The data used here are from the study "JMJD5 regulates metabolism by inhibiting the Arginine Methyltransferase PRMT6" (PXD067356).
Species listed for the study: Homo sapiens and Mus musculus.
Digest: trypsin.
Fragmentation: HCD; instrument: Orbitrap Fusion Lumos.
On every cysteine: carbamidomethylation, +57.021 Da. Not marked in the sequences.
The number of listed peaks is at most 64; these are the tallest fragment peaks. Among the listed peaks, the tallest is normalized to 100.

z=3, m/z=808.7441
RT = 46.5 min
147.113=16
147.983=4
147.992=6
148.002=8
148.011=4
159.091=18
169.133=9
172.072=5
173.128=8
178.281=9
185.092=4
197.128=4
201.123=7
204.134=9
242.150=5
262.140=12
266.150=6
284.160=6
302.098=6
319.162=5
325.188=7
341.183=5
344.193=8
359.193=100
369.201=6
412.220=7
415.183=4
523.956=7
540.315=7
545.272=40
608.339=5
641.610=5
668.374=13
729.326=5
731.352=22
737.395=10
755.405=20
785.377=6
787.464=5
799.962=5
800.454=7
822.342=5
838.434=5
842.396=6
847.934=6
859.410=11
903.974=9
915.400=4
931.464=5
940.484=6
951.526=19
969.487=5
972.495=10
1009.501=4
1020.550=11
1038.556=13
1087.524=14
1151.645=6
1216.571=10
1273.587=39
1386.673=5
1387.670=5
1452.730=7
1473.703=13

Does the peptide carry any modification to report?
Negative.

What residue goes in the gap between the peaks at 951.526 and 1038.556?
Here the gap is 87.030, a match for serine (S) with its residue mass of 87.032.

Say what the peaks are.
y(3) at 359.193, y(4) at 545.272, y(10) at 1273.587, y(5) at 731.352, b(7) at 755.405, b(9) at 951.526, imm(W) at 159.091, y(1) at 147.113, y(8) at 1087.524, y(12) at 1473.703, b(6) at 668.374, b(10) at 1038.556, y(2) at 262.140, y(6) at 859.410, b(10)-H2O at 1020.550, y(9) at 1216.571, b(7)-H2O at 737.395, y(7) at 972.495, internal PV-CO at 169.133, internal SL-CO at 173.128, b(3) at 344.193, internal PVQ at 325.188, b(5) at 540.315, internal SL at 201.123, b(14) at 1452.730, internal NTPV at 412.220, b(7)-H2O++ at 369.201, internal SPV-H2O at 266.150, b(17)++ at 940.484, b(11) at 1151.645, internal SPV at 284.160, internal GED at 302.098, y(3)-H2O at 341.183, internal PVQSPV at 608.339, y(11) isotope at 1387.670, b(16)-H2O++ at 838.434, y(11) at 1386.673, internal LQ at 242.150, internal SP at 185.092, internal PV at 197.128, internal LGED at 415.183

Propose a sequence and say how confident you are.
KNTPVQSPVSLGEDLQWWPDK (0.99)

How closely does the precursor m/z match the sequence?
Calculation gives m/z 808.7447, hence an error of -0.7 ppm.